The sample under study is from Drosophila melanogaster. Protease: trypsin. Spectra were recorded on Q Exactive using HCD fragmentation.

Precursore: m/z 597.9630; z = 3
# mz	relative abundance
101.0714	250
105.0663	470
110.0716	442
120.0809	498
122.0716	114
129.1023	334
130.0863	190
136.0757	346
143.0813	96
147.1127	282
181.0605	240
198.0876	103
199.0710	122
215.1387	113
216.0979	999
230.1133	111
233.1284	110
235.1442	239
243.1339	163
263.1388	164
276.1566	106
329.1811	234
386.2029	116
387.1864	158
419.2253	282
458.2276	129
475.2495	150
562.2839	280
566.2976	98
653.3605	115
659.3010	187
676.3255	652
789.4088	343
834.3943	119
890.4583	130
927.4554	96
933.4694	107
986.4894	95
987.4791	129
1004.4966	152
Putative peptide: SQLETTQNTLNSAQEK
Posterior probability: 99%
Close rivals: n/a
PTMs: none | Chemical formula: C72H122N22O31 | Error: +1.4 ppm | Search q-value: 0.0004 | From protein: Klaroid protein (koi, A0A0B4KEE4) | Protein positions: 119-134 | Species: Drosophila melanogaster
Matched peaks: 216.0979 [b(2)+]; 676.3255 [y(6)+]; 789.4088 [y(7)+]; 129.1023 [y(1)-H2O+]; 147.1127 [y(1)+]; 562.2839 [y(5)+]; 101.0714 [imm Q]; 329.1811 [b(3)+]; 130.0863 [y(1)-NH3+]; 659.3010 [y(6)-NH3+]; 243.1339 [LE internal]; 387.1864 [y(3)-NH3+]; 1004.4966 [y(9)+]; 475.2495 [y(4)+]; 890.4583 [y(8)+]; 987.4791 [y(9)-NH3+]; 458.2276 [b(4)+]; 199.0710 [b(2)-NH3+]; 386.2029 [y(3)-H2O+]; 215.1387 [TL internal]; 230.1133 [TQ internal]; 276.1566 [y(2)+]; 198.0876 [b(2)-H2O+]; 986.4894 [y(9)-H2O+]